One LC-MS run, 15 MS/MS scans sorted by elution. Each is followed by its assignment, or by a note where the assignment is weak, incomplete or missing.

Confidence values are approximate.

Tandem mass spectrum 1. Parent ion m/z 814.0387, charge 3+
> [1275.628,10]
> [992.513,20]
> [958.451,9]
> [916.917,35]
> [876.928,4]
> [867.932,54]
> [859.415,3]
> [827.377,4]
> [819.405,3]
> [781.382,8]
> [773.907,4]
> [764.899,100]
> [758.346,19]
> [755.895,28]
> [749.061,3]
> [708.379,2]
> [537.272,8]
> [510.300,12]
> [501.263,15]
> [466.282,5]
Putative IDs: {"VKAQT[Phospho]PPGPSLSGSKS[Phospho]PC[Carbamidomethyl]PQEK": "65%", "VKAQT[Phospho]PPGPSLSGS[Phospho]KSPC[Carbamidomethyl]PQEK": "10%", "VKAQT[Phospho]PPGPSLS[Phospho]GSKSPC[Carbamidomethyl]PQEK": "5%", "VKAQT[Phospho]PPGPS[Phospho]LSGSKSPC[Carbamidomethyl]PQEK": "5%"}
The doubt is over which residue is modified.
Annotated peaks under the best match: 501.263 = y4+, 510.300 = b5-H3PO4+, 758.346 = y6+, 781.382 = p-H3PO4+++, 819.405 = y16-H3PO4++, 827.377 = y7-H3PO4+, 859.415 = b8+, 867.932 = y17-H3PO4++, 916.917 = y17++, 958.451 = y18-H3PO4++

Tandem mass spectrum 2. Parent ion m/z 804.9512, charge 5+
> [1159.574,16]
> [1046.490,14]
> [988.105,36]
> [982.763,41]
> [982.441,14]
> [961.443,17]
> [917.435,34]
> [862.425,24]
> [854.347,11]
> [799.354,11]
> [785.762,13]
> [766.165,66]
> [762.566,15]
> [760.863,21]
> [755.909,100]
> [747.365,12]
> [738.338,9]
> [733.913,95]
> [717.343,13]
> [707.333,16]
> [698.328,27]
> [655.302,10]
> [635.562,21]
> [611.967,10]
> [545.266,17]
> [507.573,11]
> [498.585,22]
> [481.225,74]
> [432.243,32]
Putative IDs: {"NRPGLSYHYAHSHLAEEEGEDKEDS[Phospho]QPPT[Phospho]PVSQR": "30%", "NRPGLSYHYAHSHLAEEEGEDKEDS[Phospho]QPPTPVS[Phospho]QR": "25%"}
The doubt is over which residue is modified.
Annotated peaks under the best match: 432.243 = y8-H3PO4++, 481.225 = y8++, 507.573 = b13+++, 545.266 = y9++, 611.967 = b16+++, 760.863 = b13++, 917.435 = b16++, 961.443 = y8+, 1046.490 = b18++, 1159.574 = b10+

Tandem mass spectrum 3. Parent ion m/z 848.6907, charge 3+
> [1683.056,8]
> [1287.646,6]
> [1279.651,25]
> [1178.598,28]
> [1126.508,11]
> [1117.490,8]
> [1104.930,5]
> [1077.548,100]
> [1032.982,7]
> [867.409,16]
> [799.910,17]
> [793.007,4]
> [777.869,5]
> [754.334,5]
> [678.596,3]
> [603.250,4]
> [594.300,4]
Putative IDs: {"GHSTGYES[Phospho]DNHTTPILC[Carbamidomethyl]GAQYR": "55%", "GHS[Phospho]TGYESDNHTTPILC[Carbamidomethyl]GAQYR": "20%", "GHST[Phospho]GYESDNHTTPILC[Carbamidomethyl]GAQYR": "10%"}
The doubt is over which residue is modified.
Annotated peaks under the best match: 594.300 = y5+, 603.250 = b6+, 754.334 = y6+, 867.409 = y7+, 1077.548 = y9+, 1126.508 = y20-H3PO4++, 1178.598 = y10+, 1279.651 = y11+

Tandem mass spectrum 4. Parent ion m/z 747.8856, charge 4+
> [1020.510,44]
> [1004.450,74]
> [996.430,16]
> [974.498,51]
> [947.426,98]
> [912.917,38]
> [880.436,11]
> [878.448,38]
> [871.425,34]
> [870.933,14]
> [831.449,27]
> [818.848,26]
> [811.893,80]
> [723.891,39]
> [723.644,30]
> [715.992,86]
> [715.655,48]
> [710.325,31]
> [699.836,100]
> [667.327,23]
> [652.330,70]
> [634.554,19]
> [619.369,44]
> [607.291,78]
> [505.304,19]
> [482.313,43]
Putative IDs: {"HVVRPPPRS[Phospho]PEPDTLPLAAGSDHPLPR": "55%", "HVVRPPPRSPEPDT[Phospho]LPLAAGSDHPLPR": "5%"}
The doubt is over which residue is modified.
Annotated peaks under the best match: 482.313 = y4+, 619.369 = y5+, 723.891 = b13-H3PO4++, 870.933 = b15-H2O++, 871.425 = b15-NH3++, 878.448 = y8+, 1020.510 = y10+

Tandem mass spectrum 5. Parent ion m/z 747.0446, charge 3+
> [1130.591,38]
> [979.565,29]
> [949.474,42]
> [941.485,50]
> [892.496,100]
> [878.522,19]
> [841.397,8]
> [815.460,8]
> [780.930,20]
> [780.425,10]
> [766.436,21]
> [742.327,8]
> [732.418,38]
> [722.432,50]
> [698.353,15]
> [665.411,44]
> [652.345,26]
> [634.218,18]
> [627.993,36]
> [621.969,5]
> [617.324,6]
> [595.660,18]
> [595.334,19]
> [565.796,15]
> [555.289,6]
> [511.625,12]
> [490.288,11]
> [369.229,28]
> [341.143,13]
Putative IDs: {"ETQPGPS[Phospho]PTTALTGVGPAKPPR": "65%", "ETQPGPSPTT[Phospho]ALTGVGPAKPPR": "10%", "ETQPGPSPT[Phospho]TALTGVGPAKPPR": "10%"}
The doubt is over which residue is modified.
Annotated peaks under the best match: 341.143 = b3-H2O+, 369.229 = y3+, 490.288 = y10++, 665.411 = y6+, 722.432 = y7+, 766.436 = y16-H3PO4++, 878.522 = y9+, 979.565 = y10+

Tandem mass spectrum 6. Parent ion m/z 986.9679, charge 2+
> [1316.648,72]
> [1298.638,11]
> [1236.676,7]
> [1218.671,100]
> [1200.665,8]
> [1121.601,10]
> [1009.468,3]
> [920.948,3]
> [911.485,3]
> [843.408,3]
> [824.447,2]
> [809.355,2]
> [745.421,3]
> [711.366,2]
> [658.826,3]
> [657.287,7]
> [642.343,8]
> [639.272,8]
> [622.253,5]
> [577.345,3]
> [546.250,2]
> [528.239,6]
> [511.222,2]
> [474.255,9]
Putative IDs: {"ADSGPTQPPLSLS[Phospho]PAPETK": "90%"}
Precursor error: +1.1 ppm
Annotated peaks: 474.255 = y4+, 511.222 = b6-H2O+, 639.272 = b7-H2O+, 642.343 = y6+, 657.287 = b7+, 658.826 = y12++, 711.366 = y7-H3PO4+, 809.355 = y7+, 824.447 = y8-H3PO4+, 911.485 = y9-H3PO4+, 1009.468 = y9+, 1121.601 = y11-H3PO4+, 1218.671 = y12-H3PO4+, 1298.638 = y12-H2O+, 1316.648 = y12+

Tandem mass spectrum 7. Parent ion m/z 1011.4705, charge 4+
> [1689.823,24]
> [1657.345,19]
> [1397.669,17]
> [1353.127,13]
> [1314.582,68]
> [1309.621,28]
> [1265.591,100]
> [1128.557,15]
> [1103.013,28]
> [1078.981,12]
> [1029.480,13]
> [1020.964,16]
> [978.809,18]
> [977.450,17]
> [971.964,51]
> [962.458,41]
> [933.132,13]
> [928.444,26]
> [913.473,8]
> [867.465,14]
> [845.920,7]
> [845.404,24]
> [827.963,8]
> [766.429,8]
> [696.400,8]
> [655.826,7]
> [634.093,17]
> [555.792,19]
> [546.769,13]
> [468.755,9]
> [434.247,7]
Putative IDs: {"RPPSQSLTSSSLSSPDIFDSPS[Phospho]PEEDKEEHISLAHR": "85%"}
Precursor error: -1.6 ppm
Annotated peaks: 468.755 = b9-H2O++, 655.826 = b13-H2O++, 766.429 = b7+, 845.404 = y14++, 867.465 = b8+, 928.444 = y16-H3PO4++, 971.964 = y17-H3PO4++, 977.450 = y16++, 1020.964 = y17++, 1029.480 = y18-H3PO4++, 1103.013 = y19-H3PO4++, 1128.557 = b11+, 1265.591 = y22-H3PO4++, 1314.582 = y22++, 1689.823 = y14+

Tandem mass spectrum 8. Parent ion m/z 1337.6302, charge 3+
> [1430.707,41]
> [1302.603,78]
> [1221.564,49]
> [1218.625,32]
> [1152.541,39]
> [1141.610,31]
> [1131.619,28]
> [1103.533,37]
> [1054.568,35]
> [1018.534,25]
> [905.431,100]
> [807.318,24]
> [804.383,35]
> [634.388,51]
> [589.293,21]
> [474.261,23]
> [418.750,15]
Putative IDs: {"RPSFSST[Phospho]PVISPAPNSTPANSNTNSNSSLITSQDAVER": "40%", "RPSFSS[Phospho]TPVISPAPNSTPANSNTNSNSSLITSQDAVER": "15%", "RPSFS[Phospho]STPVISPAPNSTPANSNTNSNSSLITSQDAVER": "15%", "RPS[Phospho]FSSTPVISPAPNSTPANSNTNSNSSLITSQDAVER": "15%"}
The doubt is over which residue is modified.
Annotated peaks under the best match: 474.261 = y4+, 589.293 = y5+, 804.383 = y7+, 905.431 = y8+, 1018.534 = y9+, 1054.568 = b10-H3PO4+, 1131.619 = y10+, 1141.610 = b11-H3PO4+, 1152.541 = b10+, 1218.625 = y11+, 1221.564 = b11-H2O+, 1302.603 = y25++

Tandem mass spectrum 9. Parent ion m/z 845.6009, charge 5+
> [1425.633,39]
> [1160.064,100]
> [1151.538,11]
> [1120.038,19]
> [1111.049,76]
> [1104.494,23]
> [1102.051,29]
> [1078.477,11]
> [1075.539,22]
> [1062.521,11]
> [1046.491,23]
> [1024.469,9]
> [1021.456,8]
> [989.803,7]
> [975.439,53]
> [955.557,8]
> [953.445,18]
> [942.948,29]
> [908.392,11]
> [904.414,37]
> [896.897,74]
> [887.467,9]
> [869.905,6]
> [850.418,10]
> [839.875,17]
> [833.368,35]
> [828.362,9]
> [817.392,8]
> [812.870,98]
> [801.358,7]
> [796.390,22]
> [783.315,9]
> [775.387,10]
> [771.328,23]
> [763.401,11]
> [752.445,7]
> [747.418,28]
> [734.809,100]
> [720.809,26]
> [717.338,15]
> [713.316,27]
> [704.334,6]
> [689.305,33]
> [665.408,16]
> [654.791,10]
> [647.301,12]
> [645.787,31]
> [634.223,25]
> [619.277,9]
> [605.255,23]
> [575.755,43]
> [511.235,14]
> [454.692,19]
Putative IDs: {"DREGPTDHLESAC[Carbamidomethyl]PLNLPLQNNHTAADMYLSPVRS[Phospho]PK": "80%", "DREGPTDHLESAC[Carbamidomethyl]PLNLPLQNNHTAADMYLS[Phospho]PVRSPK": "10%"}
The doubt is over which residue is modified.
Annotated peaks under the best match: 454.692 = b8++, 511.235 = b9++, 575.755 = b10++, 619.277 = b11++, 645.787 = b12-H2O++, 654.791 = b12++, 665.408 = y6-H3PO4+, 734.809 = b13++, 752.445 = y7-H3PO4+, 763.401 = y6+, 771.328 = b7+, 839.875 = b15++, 850.418 = y7+, 896.897 = b16++, 908.392 = b8+, 953.445 = b17++, 989.803 = b27+++, 1021.456 = b9+, 1062.521 = y19-H3PO4++, 1111.049 = y20-H3PO4++, 1151.538 = y20-NH3++, 1160.064 = y20++, 1425.633 = y12-H2O+

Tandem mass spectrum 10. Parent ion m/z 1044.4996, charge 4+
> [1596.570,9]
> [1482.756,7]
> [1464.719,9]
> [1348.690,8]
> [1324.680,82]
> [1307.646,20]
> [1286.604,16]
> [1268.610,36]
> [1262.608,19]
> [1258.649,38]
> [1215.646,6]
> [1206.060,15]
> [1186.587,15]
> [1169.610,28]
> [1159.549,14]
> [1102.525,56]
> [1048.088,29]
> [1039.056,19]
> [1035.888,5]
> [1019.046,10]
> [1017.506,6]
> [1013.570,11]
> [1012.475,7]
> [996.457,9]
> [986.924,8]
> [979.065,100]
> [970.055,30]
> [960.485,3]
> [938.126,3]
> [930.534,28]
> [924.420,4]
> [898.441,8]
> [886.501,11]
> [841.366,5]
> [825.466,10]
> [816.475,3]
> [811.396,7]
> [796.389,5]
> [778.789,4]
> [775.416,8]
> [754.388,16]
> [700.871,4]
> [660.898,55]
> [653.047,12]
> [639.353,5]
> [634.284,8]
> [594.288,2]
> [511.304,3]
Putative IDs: {"RGPLSQNGSFGPS[Phospho]PVSGGEC[Carbamidomethyl]S[Phospho]PPLTVEPPVRPLSATLNR": "35%", "RGPLSQNGS[Phospho]FGPSPVSGGEC[Carbamidomethyl]S[Phospho]PPLTVEPPVRPLSATLNR": "20%"}
The doubt is over which residue is modified.
Annotated peaks under the best match: 511.304 = b5+, 639.353 = b6+, 653.047 = y18+++, 660.898 = y12++, 816.475 = y15-H2O++, 825.466 = y15++, 930.534 = y17++, 970.055 = y18-H2O++, 979.065 = y18++, 1013.570 = y19-H3PO4++, 1258.649 = y24-H3PO4++, 1307.646 = y24++

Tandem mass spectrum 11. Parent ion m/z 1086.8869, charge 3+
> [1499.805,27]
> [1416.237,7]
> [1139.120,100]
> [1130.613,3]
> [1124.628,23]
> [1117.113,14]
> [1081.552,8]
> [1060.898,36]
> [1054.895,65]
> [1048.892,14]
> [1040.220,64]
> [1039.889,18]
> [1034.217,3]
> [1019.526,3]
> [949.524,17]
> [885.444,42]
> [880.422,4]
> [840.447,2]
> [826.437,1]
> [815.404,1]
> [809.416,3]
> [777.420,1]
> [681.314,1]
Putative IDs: {"VLTLSERPLDFLDLERPPTT[Phospho]PQNEEIR": "55%", "VLTLSERPLDFLDLERPPT[Phospho]TPQNEEIR": "5%"}
The doubt is over which residue is modified.
Annotated peaks under the best match: 681.314 = y11++, 880.422 = y14++, 885.444 = y7+, 949.524 = b16++, 1124.628 = b10+, 1499.805 = b13+

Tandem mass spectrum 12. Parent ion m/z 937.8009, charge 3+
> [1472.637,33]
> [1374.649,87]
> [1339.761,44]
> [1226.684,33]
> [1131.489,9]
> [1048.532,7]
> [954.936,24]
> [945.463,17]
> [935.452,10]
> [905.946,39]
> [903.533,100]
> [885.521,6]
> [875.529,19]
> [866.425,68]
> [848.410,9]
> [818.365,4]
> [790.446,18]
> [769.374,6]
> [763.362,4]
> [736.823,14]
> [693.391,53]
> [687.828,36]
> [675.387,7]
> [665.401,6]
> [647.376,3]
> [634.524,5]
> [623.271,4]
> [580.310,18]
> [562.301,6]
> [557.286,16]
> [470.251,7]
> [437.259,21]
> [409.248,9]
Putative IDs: {"HLLTDLPLPPELPGGDLS[Phospho]PPDSPEPK": "90%"}
Precursor error: +1.0 ppm
Annotated peaks: 557.286 = y5+, 562.301 = b5-H2O+, 580.310 = b5+, 623.271 = int. PPDSPE, 647.376 = int. PLPPEL, 665.401 = a6+, 675.387 = b6-H2O+, 687.828 = y14-H3PO4++, 693.391 = b6+, 736.823 = y14++, 769.374 = y7+, 790.446 = b7+, 848.410 = y8-H2O+, 866.425 = y8+, 885.521 = b8-H2O+, 903.533 = b8+, 905.946 = y18-H3PO4++, 935.452 = y9-H3PO4+, 954.936 = y18++, 1048.532 = y10-H3PO4+, 1226.684 = b11+, 1339.761 = b12+, 1374.649 = y14-H3PO4+, 1472.637 = y14+

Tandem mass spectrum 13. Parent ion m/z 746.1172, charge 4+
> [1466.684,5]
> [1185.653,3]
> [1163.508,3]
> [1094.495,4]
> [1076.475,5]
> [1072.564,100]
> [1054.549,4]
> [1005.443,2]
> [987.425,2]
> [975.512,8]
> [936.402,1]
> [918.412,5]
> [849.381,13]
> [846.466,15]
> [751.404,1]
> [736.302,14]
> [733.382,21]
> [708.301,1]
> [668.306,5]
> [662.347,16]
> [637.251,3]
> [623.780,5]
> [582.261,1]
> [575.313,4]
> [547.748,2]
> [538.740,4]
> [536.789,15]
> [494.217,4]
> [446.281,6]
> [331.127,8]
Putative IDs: {"TRS[Phospho]PDVISSASTALSQDIPEIASEALSR": "85%", "T[Phospho]RSPDVISSASTALSQDIPEIASEALSR": "5%"}
The doubt is over which residue is modified.
Precursor error: +0.2 ppm
Annotated peaks under the best match: 331.127 = int. SQD, 446.281 = y4+, 536.789 = y10++, 538.740 = b10-H2O++, 547.748 = b10++, 575.313 = y5+, 582.261 = b11-H2O++, 662.347 = y6+, 668.306 = b13-H2O++, 733.382 = y7+, 736.302 = b6+, 751.404 = b7-H3PO4+, 846.466 = y8+, 849.381 = b7+, 918.412 = b8-H2O+, 936.402 = b8+, 975.512 = y9+, 1005.443 = b9-H2O+, 1054.549 = y10-H2O+, 1072.564 = y10+, 1076.475 = b10-H2O+, 1094.495 = b10+, 1163.508 = b11-H2O+, 1185.653 = y11+, 1466.684 = b14+

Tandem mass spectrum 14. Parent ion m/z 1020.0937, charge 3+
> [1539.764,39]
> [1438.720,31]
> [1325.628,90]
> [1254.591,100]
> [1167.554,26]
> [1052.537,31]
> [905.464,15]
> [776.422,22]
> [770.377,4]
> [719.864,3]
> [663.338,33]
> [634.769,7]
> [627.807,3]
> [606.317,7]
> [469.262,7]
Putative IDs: {"ASGDGES[Phospho]LDEDSEFTLASDFEIGHFFR": "30%", "AS[Phospho]GDGESLDEDSEFTLASDFEIGHFFR": "30%", "ASGDGESLDEDS[Phospho]EFTLASDFEIGHFFR": "30%"}
The doubt is over which residue is modified.
Annotated peaks under the best match: 469.262 = y3+, 606.317 = y4+, 627.807 = y10++, 663.338 = y5+, 719.864 = y12++, 770.377 = y13++, 776.422 = y6+, 905.464 = y7+, 1052.537 = y8+, 1167.554 = y9+, 1254.591 = y10+, 1325.628 = y11+, 1438.720 = y12+, 1539.764 = y13+

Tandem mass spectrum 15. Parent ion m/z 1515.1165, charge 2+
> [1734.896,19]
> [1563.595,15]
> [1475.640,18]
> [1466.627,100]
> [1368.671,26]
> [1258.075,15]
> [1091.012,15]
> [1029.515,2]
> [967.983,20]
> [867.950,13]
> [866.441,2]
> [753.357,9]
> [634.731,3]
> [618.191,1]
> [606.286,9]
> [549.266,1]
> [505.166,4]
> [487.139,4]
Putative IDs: {"[Acetyl]-MEDSMDMDMS[Phospho]PLRPQNYLFGC[Carbamidomethyl]ELK": "90%"}
Precursor error: -0.1 ppm
Annotated peaks: 505.166 = b4+, 549.266 = y4+, 606.286 = y5+, 618.191 = b5-H2O+, 753.357 = y6+, 866.441 = y7+, 867.950 = y14++, 967.983 = y16-H3PO4++, 1029.515 = y8+, 1091.012 = y18-H3PO4++, 1368.671 = y11+, 1563.595 = b13-H3PO4+, 1734.896 = y14+

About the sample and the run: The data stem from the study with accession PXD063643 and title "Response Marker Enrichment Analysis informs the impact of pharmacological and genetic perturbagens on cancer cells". Material from Homo sapiens was analysed. Sample details: strain: HL-60; material: acute myeloid leukaemia cell line cells; health: acute myeloid leukaemia; treatment: cytarabine; dose: 2 µM; time: 2 h; extract: phosphopeptide enrichment (TiO2). Proteins were cut into peptides with trypsin. Acquired on Q Exactive.